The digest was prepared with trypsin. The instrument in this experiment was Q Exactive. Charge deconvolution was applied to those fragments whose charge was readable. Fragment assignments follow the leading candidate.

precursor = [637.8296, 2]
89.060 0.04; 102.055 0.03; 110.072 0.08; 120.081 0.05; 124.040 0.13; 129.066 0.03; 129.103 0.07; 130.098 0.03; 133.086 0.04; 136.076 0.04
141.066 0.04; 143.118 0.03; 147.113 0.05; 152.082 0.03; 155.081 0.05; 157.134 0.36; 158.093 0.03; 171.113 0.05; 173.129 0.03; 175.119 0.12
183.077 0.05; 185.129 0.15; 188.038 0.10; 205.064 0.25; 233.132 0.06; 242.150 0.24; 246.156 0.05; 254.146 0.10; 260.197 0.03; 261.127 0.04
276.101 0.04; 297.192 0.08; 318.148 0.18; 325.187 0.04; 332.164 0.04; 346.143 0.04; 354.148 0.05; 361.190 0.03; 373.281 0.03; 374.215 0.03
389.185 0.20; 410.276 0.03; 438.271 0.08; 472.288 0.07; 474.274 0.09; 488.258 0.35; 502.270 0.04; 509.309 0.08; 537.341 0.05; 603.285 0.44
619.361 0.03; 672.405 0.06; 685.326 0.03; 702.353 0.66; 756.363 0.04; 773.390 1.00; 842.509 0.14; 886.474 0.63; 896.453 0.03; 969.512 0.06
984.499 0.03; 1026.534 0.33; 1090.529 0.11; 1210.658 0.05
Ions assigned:
int. LG-CO	143.118
a2	157.134
y1-NH3	158.093
int. LG	171.113
y1	175.119
b2	185.129
int. GM[Oxidation]	205.064
int. M[Oxidation]L-CO	233.132
b3	242.150
y2	246.156
int. M[Oxidation]L	261.127
int. LGM[Oxidation]	318.148
b4-CH4SO	325.187
int. M[Oxidation]LA	332.164
a4	361.190
y3	374.215
b4	389.185
b5-CH4SO	438.271
a5	474.274
y4	488.258
b5	502.270
b6-CH4SO	509.309
y5	603.285
y6-NH3	685.326
y6	702.353
y7-NH3	756.363
y7	773.390
y8	886.474
y9-CH4SO	969.512
y10-CH4SO	1026.534
y10	1090.529
Candidates: {"ALGM[Oxidation]LAVDNQAR": "99%"}
Modified residues: oxidation on M4
Precursor error: -0.2 ppm
Intensity explained: 77%
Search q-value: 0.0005
Stretches of unproven order: A1-L2